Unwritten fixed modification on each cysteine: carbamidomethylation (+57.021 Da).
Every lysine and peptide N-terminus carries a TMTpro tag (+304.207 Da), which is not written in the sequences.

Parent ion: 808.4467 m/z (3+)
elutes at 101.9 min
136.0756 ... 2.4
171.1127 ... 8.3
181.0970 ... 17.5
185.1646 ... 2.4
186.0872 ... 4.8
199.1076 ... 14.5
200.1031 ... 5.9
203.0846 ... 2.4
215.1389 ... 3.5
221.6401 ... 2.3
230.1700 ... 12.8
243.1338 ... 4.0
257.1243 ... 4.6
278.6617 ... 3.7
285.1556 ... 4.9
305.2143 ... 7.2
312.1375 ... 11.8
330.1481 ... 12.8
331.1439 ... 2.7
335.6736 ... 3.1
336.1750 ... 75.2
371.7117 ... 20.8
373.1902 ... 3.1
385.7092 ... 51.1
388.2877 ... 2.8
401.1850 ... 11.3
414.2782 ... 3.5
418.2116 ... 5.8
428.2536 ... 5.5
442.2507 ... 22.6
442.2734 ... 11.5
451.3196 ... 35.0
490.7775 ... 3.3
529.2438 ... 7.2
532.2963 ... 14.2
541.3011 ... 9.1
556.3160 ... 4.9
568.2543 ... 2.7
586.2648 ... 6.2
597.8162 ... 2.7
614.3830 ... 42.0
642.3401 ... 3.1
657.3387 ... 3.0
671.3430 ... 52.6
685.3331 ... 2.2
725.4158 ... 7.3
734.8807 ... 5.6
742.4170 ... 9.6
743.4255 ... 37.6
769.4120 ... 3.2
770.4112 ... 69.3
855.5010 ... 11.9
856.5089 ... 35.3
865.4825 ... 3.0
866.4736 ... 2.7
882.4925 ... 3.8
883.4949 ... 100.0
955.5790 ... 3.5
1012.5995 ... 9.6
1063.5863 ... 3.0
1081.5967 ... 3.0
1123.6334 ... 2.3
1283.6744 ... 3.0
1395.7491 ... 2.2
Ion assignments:
136.0756  Y immonium
171.1127  internal-PT-CO
181.0970  internal-PT-H2O
186.0872  internal-QG
199.1076  internal-PT
200.1031  internal-AQ
203.0846  internal-MA
215.1389  internal-IE-CO
221.6401  b1++
243.1338  internal-IE
257.1243  internal-AQG
278.6617  b2++
285.1556  internal-QGV
305.2143  tag ion
312.1375  internal-PTM-H2O
330.1481  internal-PTM
331.1439  internal-MAQ
336.1750  b3++
385.7092  b4++
401.1850  internal-PTMA
414.2782  a1
442.2507  b5++
442.2734  b1
451.3196  y1
490.7775  b6++
529.2438  internal-PTMAQ
532.2963  b7-H2O++
541.3011  b7++
556.3160  b2
586.2648  internal-PTMAQG
597.8162  b8-H2O++
614.3830  y2
642.3401  b9++
671.3430  b3
725.4158  y3-H2O
734.8807  b11++
742.4170  a4
743.4255  y3
770.4112  b4
855.5010  a5
856.5089  y4
865.4825  b5-H2O
866.4736  b5-NH3
883.4949  b5
955.5790  y5
1012.5995  y6
1063.5863  b7-H2O
1081.5967  b7
1123.6334  y7-NH3
1283.6744  b9
Leading candidate: HNDVIPTMAQGVIEYK
Chance of being right: 99%
Calculated mass: 2422.3176 Da | Error: +0.3 ppm | Share of listed intensity explained: 91% | Cleavages seen: 14 of 15 | Organism: Homo sapiens

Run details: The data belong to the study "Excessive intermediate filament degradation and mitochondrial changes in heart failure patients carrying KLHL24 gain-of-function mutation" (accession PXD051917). Sample species: Homo sapiens. Cleaved with trypsin. Mass spectrometer Orbitrap Exploris 480, fragmentation HCD.